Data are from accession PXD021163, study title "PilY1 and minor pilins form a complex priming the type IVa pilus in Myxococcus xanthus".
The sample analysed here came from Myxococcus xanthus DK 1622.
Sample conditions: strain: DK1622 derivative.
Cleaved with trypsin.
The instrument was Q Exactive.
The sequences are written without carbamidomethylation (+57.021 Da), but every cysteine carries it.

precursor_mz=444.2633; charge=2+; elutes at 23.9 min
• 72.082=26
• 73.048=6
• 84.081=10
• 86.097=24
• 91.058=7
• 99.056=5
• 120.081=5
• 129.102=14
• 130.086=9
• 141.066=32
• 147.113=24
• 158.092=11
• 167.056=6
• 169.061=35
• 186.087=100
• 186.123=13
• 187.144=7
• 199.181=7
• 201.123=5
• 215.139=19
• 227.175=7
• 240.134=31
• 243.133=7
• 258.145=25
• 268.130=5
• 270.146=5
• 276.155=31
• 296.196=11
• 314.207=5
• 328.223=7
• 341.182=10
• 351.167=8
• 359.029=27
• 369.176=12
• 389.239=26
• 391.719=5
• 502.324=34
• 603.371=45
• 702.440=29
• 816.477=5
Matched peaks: 147.113 -> y1 +K, 276.155 -> y2 +E, 389.239 -> y3 +L, 502.324 -> y4 +L, 603.371 -> y5 +T, 702.440 -> y6 +V, 816.477 -> y7 +N, 186.087 -> b2 +AN, 129.102 -> y1-18, 130.086 -> y1-17, 258.145 -> y2-18, 169.061 -> b2-17, 268.130 -> b3-17, 369.176 -> b4-17, 158.092 -> a2, 187.144 -> internal-TL-28, 199.181 -> internal-LL-28, 201.123 -> internal-VT, 215.139 -> internal-TL, 227.175 -> internal-LL, 243.133 -> internal-LE, 296.196 -> internal-VTL-18, 314.207 -> internal-VTL, 328.223 -> internal-TLL, 72.082 -> immonium V, 84.081 -> immonium K-17, 86.097 -> immonium L/I
Proposed sequence: ANVTLLEK
Chance of being right: 0.99
Mods: none
Chemical formula: C39H70N10O13
Monoisotopic mass: 886.5124 Da
Precursor error: -0.4 ppm
Protein match: PspA/IM30 family protein (MXAN_5703, Q1D0I2)
Taxon: Myxococcus xanthus